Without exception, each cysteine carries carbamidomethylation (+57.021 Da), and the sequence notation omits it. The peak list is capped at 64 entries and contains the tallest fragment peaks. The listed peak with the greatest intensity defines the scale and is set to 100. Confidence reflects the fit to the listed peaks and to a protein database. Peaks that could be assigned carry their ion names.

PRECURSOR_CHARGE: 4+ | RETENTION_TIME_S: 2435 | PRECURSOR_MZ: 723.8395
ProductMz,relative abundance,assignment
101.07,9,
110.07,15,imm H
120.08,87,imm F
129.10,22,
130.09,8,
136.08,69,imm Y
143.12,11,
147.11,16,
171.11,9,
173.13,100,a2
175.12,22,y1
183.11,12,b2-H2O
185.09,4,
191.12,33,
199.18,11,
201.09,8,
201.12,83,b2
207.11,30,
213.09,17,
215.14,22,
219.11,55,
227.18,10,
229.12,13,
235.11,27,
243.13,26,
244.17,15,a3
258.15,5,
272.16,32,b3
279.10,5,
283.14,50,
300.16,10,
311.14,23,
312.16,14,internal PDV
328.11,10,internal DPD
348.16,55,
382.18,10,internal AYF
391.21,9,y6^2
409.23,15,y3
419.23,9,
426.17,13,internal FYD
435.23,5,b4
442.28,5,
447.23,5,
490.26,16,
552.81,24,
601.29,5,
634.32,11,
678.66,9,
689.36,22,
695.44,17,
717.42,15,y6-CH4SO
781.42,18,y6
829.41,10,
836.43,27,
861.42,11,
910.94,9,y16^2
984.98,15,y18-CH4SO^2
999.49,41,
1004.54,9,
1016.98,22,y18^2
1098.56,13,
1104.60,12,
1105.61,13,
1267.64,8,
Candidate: TVAYFYDPDVGNFHYGAGHPM(+15.99)KPHR
P(correct): 90%
Chemical formula: C133H182N36O36S
Calculated mass: 2891.3238 Da
Cleavages seen: 8 of 24
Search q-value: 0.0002
From protein: Histone deacetylase 3 (HDAC3, O15379)
Residues: 4-28
Taxon: Homo sapiens
Residues the ladder does not order: T1-V2, F5-D7, P8-D9, V10-H19, P20-K22, P23-H24
Probably co-isolated: FAEVYFAQSQQK/2 at m/z 723.36, with 147.11: y1, 219.11: b2, 348.16: b3, 447.23: b4, 490.26: y4, 689.36: y6, 836.43: y7, 999.49: y8, 1098.56: y9

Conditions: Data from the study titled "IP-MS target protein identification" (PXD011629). Sample details: material: SDS-PAGE gel band of immunoprecipitate; treatment: immunoprecipitation with monoclonal antibody; extract: antibody pull-down, in-gel digest. Proteins were subjected to digestion with trypsin. Fragmented by HCD.